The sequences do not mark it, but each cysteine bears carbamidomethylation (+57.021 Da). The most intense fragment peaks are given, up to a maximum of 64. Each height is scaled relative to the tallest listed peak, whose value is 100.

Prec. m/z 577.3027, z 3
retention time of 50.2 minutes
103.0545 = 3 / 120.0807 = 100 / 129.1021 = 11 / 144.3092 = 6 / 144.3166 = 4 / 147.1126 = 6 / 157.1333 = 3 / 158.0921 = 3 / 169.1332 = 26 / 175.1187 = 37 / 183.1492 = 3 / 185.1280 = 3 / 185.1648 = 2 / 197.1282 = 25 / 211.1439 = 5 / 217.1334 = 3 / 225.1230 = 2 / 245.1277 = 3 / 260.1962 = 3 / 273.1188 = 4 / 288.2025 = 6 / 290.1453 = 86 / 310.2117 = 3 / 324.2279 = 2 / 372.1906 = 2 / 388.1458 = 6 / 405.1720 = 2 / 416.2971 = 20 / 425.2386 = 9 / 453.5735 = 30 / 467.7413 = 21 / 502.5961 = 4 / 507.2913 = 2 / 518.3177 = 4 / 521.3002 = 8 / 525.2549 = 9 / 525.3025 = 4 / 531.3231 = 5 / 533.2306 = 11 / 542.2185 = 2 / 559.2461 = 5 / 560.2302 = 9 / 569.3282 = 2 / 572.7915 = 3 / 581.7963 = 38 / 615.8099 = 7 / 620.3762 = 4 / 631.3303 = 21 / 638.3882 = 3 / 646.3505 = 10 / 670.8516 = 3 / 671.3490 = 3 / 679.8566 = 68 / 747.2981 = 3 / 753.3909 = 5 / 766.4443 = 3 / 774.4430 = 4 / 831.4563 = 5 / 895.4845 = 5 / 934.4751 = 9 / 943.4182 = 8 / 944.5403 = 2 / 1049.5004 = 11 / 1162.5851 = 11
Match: [-17.0265]-QIFPVLDCKDDLRK
ID confidence: almost certain, 99%
Bonds covered: 11 of 13 | Protein match: ATP-dependent RNA helicase SUPV3L1, mitochondrial (SUPV3L1, Q8IYB8) | Neutral mass: 1728.886 Da
Marked peaks: immonium F (120.0807), y1-18 (129.1021), y1 (147.1126), a2 (197.1282), internal FP-28 (217.1334), b2 (225.1230), internal FP (245.1277), internal PVL (310.2117), b3 (372.1906), y3 (416.2971), internal PVLD (425.2386), y11^3 (453.5735), y7^2 (467.7413), y12^3 (502.5961), y8^2 (525.2549), y4 (531.3231), y9-18^2 (572.7915), y9^2 (581.7963), y10^2 (631.3303), y5 (646.3505), y11-18^2 (670.8516), y11-17^2 (671.3490), y11^2 (679.8566), y12^2 (753.3909), y6 (774.4430), y7 (934.4751), y8 (1049.5004), y9 (1162.5851)

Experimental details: Sample from Homo sapiens. The sample: material: right atrium biopsy; clinical group: mitral valve regurgitation; fraction: 11. Digested with trypsin. Peptides were fragmented with HCD and the spectra were recorded on Q Exactive.